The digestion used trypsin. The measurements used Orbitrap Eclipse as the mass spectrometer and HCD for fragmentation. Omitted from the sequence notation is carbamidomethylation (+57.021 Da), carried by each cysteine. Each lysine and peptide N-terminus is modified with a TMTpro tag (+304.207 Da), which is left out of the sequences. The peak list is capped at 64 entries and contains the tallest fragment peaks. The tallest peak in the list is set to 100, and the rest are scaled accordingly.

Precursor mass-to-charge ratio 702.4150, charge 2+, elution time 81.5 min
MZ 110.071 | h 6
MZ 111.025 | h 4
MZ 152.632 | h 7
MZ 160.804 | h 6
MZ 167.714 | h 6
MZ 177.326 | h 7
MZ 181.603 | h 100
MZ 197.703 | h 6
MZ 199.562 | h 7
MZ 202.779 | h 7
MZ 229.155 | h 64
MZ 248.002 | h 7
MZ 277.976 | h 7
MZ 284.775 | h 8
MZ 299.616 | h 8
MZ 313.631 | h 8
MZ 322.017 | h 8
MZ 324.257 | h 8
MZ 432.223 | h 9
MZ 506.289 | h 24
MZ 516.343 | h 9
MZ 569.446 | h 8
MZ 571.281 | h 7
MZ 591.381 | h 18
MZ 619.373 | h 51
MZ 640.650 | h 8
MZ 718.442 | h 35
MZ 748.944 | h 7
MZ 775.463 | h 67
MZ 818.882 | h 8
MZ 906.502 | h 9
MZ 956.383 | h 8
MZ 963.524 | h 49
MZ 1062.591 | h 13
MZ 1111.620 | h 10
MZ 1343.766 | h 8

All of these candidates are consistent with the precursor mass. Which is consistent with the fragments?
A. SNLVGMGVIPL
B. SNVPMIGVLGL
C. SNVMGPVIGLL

Option: A; peptide: SNLVGMGVIPL. Matched b and y ions by option: 8 for A, 1 for B and 1 for C.

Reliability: 99%
Fragment ions:
mz,ion
229.16,y2
506.29,b2
591.38,a3
619.37,b3
718.44,b4
775.46,b5
906.50,b6
963.52,b7
1062.59,b8